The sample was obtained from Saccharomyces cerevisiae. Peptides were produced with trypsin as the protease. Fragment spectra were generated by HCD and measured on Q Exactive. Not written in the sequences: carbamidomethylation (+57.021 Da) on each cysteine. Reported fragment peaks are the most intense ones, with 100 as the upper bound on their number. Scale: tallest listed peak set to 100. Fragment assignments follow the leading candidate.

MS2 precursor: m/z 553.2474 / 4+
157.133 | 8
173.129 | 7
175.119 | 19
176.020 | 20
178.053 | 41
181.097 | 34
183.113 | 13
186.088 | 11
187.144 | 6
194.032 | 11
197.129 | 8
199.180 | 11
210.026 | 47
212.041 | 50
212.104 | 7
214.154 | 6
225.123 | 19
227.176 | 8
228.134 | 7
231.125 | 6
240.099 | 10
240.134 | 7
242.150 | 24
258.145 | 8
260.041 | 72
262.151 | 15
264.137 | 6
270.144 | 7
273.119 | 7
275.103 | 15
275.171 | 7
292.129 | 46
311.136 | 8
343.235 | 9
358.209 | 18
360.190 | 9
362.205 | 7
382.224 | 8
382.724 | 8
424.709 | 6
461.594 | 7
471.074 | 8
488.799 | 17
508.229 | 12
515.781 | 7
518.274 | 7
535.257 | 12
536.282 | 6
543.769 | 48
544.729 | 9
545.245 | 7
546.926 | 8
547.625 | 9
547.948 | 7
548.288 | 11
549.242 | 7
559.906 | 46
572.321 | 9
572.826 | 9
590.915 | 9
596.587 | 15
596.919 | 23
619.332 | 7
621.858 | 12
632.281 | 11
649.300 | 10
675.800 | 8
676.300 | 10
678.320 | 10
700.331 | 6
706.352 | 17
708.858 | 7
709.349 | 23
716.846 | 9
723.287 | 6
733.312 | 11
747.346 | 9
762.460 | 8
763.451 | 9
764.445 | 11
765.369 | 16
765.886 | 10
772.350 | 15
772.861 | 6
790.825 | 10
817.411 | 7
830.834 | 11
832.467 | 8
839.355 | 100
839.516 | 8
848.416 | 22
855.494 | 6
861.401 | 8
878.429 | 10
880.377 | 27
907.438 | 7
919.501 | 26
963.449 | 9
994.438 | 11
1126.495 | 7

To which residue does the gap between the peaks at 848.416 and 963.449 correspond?
Gap of 115.033 observed, consistent with residue mass 115.027 for aspartate (D).

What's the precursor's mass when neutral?
It comes to 2208.960 Da, via (m/z − 1.00728) × 4.

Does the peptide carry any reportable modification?
Negative.

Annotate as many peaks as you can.
a2: 264.137
b2-NH3: 275.103
b2: 292.129
y6++: 360.190
y7++: 424.709
y14+++: 559.906
y5-H2O: 572.321
y10++: 632.281
y11++: 675.800
y11++ iso1: 676.300
y12++: 733.312
y13++: 790.825
y14-NH3++: 830.834
y14++: 839.355
y7: 848.416
b14-NH3++: 880.377
y8: 963.449
y9: 1126.495

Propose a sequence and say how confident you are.
YQLQPDDSHYDEEREASK
Reliability: confident

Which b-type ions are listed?
b2.

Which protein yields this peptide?
Casein kinase I homolog 2 (YCK2, P23292), residues 448 to 465.

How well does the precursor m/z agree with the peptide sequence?
Theoretical m/z 553.2463; mass error +2.0 ppm.